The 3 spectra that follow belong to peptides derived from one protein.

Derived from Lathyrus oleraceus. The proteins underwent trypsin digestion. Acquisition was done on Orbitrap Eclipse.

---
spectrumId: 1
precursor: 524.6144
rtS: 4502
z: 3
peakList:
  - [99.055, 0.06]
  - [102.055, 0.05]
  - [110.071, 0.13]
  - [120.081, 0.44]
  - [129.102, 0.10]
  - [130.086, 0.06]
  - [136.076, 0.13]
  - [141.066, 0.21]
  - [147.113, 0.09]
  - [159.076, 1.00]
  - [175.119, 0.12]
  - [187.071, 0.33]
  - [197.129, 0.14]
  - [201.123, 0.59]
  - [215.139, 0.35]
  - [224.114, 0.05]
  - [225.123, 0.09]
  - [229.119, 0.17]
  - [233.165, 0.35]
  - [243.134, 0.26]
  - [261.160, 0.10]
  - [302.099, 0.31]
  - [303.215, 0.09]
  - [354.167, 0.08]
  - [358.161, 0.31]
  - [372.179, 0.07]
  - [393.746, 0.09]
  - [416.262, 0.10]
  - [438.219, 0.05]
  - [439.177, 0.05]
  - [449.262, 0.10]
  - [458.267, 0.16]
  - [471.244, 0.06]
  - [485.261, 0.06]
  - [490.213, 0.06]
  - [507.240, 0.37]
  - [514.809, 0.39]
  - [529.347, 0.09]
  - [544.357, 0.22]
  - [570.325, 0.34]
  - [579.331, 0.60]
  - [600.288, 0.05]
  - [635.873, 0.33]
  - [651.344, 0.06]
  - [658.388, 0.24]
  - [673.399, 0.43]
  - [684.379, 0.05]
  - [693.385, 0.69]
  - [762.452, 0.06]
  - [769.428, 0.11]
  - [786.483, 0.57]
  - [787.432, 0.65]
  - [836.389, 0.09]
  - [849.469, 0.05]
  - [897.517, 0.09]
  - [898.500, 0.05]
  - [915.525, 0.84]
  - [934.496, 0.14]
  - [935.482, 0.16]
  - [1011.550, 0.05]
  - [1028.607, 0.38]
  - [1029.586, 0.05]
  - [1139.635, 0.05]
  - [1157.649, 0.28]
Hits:
1. DADIEIELEQLRK (high)
Matched peaks: 147.11 [y1], 303.22 [y2], 544.36 [y4], 673.40 [y5], 786.48 [y6], 393.75 [y6++], 915.53 [y7], 458.27 [y7++], 1028.61 [y8], 514.81 [y8++], 1157.65 [y9], 579.33 [y9++], 635.87 [y10++], 693.39 [y11++], 187.07 [b2], 302.10 [b3], 129.10 [y1-H2O], 130.09 [y1-NH3], 897.52 [y7-H2O], 898.50 [y7-NH3], 449.26 [y7-H2O++], 1139.64 [y9-H2O], 570.33 [y9-H2O++], 684.38 [y11-H2O++], 159.08 [a2], 201.12 [int(DI-CO)], 215.14 [int(IE-CO)], 225.12 [int(IE-H2O)], 229.12 [int(DI)], 243.13 [int(IE)], 354.17 [int(EIE-H2O)], 358.16 [int(DIE)], 372.18 [int(EIE)], 471.24 [int(DIEI)], 485.26 [int(IEIE)], 102.06 [E immonium]

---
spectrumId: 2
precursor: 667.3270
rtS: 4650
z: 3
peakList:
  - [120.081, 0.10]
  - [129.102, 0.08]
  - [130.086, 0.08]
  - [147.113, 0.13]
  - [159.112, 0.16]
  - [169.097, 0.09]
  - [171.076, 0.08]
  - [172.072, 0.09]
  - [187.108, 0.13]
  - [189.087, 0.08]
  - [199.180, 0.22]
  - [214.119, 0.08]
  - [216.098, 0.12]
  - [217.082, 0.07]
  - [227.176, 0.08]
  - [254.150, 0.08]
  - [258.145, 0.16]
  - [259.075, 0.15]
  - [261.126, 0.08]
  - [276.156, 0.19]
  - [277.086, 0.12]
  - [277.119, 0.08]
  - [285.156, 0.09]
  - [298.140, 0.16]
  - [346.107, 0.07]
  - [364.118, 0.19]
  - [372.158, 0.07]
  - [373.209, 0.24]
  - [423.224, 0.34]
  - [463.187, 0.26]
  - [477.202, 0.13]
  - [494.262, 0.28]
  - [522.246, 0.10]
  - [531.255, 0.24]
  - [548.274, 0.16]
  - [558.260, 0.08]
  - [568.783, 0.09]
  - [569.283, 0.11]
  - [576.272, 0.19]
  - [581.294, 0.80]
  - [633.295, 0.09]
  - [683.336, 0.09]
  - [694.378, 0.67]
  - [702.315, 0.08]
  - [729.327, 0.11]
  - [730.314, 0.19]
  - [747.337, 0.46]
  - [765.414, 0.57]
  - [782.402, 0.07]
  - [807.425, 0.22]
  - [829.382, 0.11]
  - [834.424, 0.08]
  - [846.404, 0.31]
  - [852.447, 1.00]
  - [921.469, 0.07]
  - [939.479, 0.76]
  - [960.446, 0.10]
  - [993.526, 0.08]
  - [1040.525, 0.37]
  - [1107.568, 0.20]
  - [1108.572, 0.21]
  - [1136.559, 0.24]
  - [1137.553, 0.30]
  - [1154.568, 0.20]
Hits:
1. VSEM[Oxidation]LGNVNTSSALSAFEK (high)
Matched peaks: 147.11 [y1], 276.16 [y2], 423.22 [y3], 494.26 [y4], 581.29 [y5], 694.38 [y6], 765.41 [y7], 852.45 [y8], 939.48 [y9], 1040.53 [y10], 1154.57 [y11], 187.11 [b2], 463.19 [b4], 576.27 [b5], 633.30 [b6], 747.34 [b7], 846.40 [b8], 960.45 [b9], 129.10 [y1-H2O], 130.09 [y1-NH3], 258.15 [y2-H2O], 921.47 [y9-H2O], 1136.56 [y11-H2O], 1137.55 [y11-NH3], 568.78 [y11-H2O++], 169.10 [b2-H2O], 298.14 [b3-H2O], 558.26 [b5-H2O], 683.34 [b7-CH4SO], 729.33 [b7-H2O], 730.31 [b7-NH3], 782.40 [b8-CH4SO], 829.38 [b8-NH3], 159.11 [a2], 548.27 [a5], 171.08 [int(TS-H2O)], 172.07 [int(GN)], 189.09 [int(TS)], 214.12 [int(NV)], 216.10 [int(NT)], 217.08 [int(SE)], 259.08 [int(EM[Oxidation]-H2O)], 261.13 [int(M[Oxidation]L)], 277.09 [int(EM[Oxidation])], 277.12 [int(FE)], 285.16 [int(LGN)], 346.11 [int(SEM[Oxidation]-H2O)], 364.12 [int(SEM[Oxidation])], 477.20 [int(SEM[Oxidation]L)], 120.08 [F immonium], 569.28 [y11-H2O++ isotope]

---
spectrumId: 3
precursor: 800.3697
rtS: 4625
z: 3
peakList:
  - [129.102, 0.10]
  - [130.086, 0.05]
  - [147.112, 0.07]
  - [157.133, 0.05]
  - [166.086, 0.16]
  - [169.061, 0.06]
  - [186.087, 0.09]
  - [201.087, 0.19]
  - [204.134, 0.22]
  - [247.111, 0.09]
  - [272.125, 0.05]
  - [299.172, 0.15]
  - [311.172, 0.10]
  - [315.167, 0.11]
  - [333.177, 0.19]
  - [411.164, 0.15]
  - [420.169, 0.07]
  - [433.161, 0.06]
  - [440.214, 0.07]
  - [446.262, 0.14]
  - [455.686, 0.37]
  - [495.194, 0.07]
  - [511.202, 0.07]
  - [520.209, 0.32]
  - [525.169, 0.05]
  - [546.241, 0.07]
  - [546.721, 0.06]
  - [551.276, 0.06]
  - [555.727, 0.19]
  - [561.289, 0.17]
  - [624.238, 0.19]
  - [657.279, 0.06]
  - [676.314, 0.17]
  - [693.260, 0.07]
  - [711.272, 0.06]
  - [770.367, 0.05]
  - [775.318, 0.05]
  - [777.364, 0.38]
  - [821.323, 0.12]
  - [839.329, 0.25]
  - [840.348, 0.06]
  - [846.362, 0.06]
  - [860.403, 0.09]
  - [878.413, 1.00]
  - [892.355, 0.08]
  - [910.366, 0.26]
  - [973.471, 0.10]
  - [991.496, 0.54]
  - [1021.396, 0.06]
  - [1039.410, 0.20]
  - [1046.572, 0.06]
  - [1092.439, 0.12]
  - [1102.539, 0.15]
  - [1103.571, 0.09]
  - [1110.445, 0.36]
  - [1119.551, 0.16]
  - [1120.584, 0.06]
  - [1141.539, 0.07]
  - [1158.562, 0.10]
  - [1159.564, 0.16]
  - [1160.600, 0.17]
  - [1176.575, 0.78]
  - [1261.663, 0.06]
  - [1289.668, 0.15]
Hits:
1. VM[Oxidation]TM[Oxidation]ESQAEALGQLTTDDLEGK (high)
Matched peaks: 147.11 [y1], 204.13 [y2], 333.18 [y3], 446.26 [y4], 561.29 [y5], 676.31 [y6], 777.36 [y7], 878.41 [y8], 991.50 [y9], 1119.55 [y10], 1176.58 [y11], 1289.67 [y12], 247.11 [b2], 495.19 [b4], 624.24 [b5], 711.27 [b6], 839.33 [b7], 910.37 [b8], 1039.41 [b9], 1110.45 [b10], 129.10 [y1-H2O], 130.09 [y1-NH3], 315.17 [y3-H2O], 860.40 [y8-H2O], 551.28 [y10-H2O++], 1158.56 [y11-H2O], 693.26 [b6-H2O], 821.32 [b7-H2O], 846.36 [b8-CH4SO], 892.36 [b8-H2O], 1021.40 [b9-H2O], 1092.44 [b10-H2O], 186.09 [int(GQ)], 201.09 [int(AE)], 272.13 [int(AEA)], 299.17 [int(LGQ)], 525.17 [int(M[Oxidation]TM[Oxidation]E)]

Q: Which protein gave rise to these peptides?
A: Membrane-associated protein VIPP1, chloroplastic (VIPP1, Q03943, Pisum sativum).

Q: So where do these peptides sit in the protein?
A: VSEMLGNVNTSSALSAFEK (212-230), VMTMESQAEALGQLTTDDLEGK (235-256), DADIEIELEQLRK (306-318).

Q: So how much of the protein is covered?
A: 54 of 323 residues covered (17%).